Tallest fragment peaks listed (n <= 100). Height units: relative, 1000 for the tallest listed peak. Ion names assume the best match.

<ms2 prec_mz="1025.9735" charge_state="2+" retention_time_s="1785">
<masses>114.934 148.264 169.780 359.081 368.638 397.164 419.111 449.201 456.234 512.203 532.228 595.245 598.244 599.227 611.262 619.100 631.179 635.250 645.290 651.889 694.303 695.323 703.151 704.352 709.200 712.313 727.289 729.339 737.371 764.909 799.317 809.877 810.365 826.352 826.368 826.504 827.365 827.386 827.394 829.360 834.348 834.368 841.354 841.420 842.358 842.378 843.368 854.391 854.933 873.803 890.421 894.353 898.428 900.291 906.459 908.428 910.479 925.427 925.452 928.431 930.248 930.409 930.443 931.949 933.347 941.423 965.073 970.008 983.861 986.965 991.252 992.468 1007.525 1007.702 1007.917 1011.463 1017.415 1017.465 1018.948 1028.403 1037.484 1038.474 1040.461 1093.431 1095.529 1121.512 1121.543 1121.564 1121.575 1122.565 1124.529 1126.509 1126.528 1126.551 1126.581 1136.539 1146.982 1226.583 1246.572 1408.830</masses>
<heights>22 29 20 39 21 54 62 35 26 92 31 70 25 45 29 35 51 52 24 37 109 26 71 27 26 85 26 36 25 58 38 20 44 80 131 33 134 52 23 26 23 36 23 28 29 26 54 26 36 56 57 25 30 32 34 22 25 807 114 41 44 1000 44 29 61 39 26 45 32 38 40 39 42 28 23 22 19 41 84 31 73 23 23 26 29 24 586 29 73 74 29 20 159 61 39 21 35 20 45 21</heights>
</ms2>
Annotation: 635.250 is y6, 930.409 is y9, 1126.528 is y11, 397.164 is b4, 512.203 is b5, 599.227 is b6, 727.289 is b7, 826.352 is b8, 925.427 is b9, 1121.543 is b11, 1011.463 is y10-H2O, 1017.465 is p-NH3^2
Best hit: PPSDDSQVVPVPPTDDSVEA, probability 90%
Mods: none; Explained intensity: 45%; Bonds covered: 8 of 19; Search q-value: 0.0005; Species: Mus musculus; Order taken from the database: P1-D4, P10-V11, P12-T14, D15-A20

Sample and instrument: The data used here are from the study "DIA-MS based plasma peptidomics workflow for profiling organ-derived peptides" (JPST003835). The sample was obtained from Mus musculus. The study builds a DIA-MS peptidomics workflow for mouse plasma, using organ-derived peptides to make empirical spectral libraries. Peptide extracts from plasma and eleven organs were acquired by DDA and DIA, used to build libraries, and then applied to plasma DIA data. The sample: material: pancreas; extract: endogenous peptide extract. Which protease was used? None; the peptides were measured undigested. Tandem mass spectra were obtained on timsTOF HT.